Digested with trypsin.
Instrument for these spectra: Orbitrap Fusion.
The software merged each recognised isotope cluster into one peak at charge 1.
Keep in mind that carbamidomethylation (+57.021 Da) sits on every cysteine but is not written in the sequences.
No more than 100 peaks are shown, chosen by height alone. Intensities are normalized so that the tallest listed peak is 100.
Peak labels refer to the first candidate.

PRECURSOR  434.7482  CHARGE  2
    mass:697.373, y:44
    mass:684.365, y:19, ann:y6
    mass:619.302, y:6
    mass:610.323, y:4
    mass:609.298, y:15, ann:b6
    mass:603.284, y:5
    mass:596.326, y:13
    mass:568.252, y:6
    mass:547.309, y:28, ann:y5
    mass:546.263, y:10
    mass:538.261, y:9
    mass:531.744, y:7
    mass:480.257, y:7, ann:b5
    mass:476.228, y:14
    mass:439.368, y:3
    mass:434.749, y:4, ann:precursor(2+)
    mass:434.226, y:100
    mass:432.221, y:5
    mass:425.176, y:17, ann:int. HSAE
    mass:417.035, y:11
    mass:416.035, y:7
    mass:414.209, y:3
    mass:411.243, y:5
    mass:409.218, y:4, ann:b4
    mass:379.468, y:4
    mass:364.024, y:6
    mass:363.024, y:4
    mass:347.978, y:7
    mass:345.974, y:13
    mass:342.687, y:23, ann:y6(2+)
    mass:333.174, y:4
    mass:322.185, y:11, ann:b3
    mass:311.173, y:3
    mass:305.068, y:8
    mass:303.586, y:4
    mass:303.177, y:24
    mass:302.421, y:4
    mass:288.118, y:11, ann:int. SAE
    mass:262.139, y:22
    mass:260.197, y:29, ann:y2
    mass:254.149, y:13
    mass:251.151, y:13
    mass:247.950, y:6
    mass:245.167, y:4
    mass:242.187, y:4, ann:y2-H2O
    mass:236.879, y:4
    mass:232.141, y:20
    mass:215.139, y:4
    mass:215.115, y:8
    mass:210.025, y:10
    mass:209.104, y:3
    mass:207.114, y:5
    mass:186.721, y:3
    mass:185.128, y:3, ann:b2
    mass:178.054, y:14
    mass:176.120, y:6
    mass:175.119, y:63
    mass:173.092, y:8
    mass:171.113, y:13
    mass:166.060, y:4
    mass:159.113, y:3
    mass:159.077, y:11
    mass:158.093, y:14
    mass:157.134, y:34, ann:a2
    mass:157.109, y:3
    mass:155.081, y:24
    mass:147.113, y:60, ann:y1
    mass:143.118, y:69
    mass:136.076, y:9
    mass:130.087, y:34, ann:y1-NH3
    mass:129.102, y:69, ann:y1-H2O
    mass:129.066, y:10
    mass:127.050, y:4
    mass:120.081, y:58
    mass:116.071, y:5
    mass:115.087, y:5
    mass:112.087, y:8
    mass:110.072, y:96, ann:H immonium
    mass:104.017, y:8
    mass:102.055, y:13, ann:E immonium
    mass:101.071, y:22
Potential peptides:
1. ALHSAEIK (confidence 0.99)
Theoretical neutral mass: 867.4814 Da
Error: +0.5 ppm
Observed mass: 867.482 Da